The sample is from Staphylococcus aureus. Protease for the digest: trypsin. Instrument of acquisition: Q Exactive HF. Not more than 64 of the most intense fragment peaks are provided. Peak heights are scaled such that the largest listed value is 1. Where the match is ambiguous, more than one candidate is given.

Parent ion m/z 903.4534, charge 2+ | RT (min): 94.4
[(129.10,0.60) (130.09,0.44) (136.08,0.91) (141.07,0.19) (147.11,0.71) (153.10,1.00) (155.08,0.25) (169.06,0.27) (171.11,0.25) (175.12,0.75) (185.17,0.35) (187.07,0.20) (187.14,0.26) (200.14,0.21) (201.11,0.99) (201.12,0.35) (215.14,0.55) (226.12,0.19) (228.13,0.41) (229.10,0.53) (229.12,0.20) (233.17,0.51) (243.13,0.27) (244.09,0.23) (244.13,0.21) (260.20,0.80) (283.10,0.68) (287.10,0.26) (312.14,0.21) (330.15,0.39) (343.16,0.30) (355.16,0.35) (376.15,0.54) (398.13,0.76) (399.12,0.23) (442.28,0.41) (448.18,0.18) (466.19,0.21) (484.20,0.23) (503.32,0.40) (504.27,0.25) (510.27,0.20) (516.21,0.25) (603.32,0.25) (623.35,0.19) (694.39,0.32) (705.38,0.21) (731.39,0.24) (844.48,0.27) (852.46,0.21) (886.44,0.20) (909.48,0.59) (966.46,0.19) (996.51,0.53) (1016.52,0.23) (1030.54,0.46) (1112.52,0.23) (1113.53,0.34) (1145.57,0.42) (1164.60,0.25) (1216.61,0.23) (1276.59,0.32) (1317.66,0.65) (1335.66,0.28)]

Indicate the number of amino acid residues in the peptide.
Number of residues: 16.

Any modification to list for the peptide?
The answer is no.

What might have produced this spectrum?
FIPMTADGELNIEDIK
Confidence in the match: 99%

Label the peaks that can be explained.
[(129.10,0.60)[y1-H2O] (130.09,0.44)[y1-NH3] (136.08,0.91)[unassigned] (141.07,0.19)[unassigned] (147.11,0.71)[y1] (153.10,1.00)[unassigned] (155.08,0.25)[unassigned] (169.06,0.27)[unassigned] (171.11,0.25)[unassigned] (175.12,0.75)[unassigned] (185.17,0.35)[unassigned] (187.07,0.20)[unassigned] (187.14,0.26)[unassigned] (200.14,0.21)[unassigned] (201.11,0.99)[unassigned] (201.12,0.35)[unassigned] (215.14,0.55)[unassigned] (226.12,0.19)[unassigned] (228.13,0.41)[unassigned] (229.10,0.53)[unassigned] (229.12,0.20)[unassigned] (233.17,0.51)[a2] (243.13,0.27)[unassigned] (244.09,0.23)[ADG internal] (244.13,0.21)[unassigned] (260.20,0.80)[y2] (283.10,0.68)[unassigned] (287.10,0.26)[unassigned] (312.14,0.21)[PMT-H2O internal] (330.15,0.39)[PMT internal] (343.16,0.30)[unassigned] (355.16,0.35)[unassigned] (376.15,0.54)[unassigned] (398.13,0.76)[unassigned] (399.12,0.23)[unassigned] (442.28,0.41)[unassigned] (448.18,0.18)[unassigned] (466.19,0.21)[unassigned] (484.20,0.23)[unassigned] (503.32,0.40)[unassigned] (504.27,0.25)[y4] (510.27,0.20)[unassigned] (516.21,0.25)[PMTAD internal] (603.32,0.25)[unassigned] (623.35,0.19)[unassigned] (694.39,0.32)[unassigned] (705.38,0.21)[unassigned] (731.39,0.24)[y6] (844.48,0.27)[y7] (852.46,0.21)[unassigned] (886.44,0.20)[unassigned] (909.48,0.59)[unassigned] (966.46,0.19)[unassigned] (996.51,0.53)[unassigned] (1016.52,0.23)[unassigned] (1030.54,0.46)[y9] (1112.52,0.23)[unassigned] (1113.53,0.34)[unassigned] (1145.57,0.42)[y10] (1164.60,0.25)[unassigned] (1216.61,0.23)[y11] (1276.59,0.32)[unassigned] (1317.66,0.65)[y12] (1335.66,0.28)[unassigned]]

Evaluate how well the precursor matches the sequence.
With a calculated m/z of 903.4531, the error comes to +0.3 ppm.

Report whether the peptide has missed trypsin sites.
No, none.

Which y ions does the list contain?
y1, y2, y4, y6, y7, y9, y10, y11 and y12.

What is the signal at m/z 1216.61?
The annotation at m/z 1216.61 is y11, which stands for the last 11 residues (ADGELNIEDIK), charge 1+.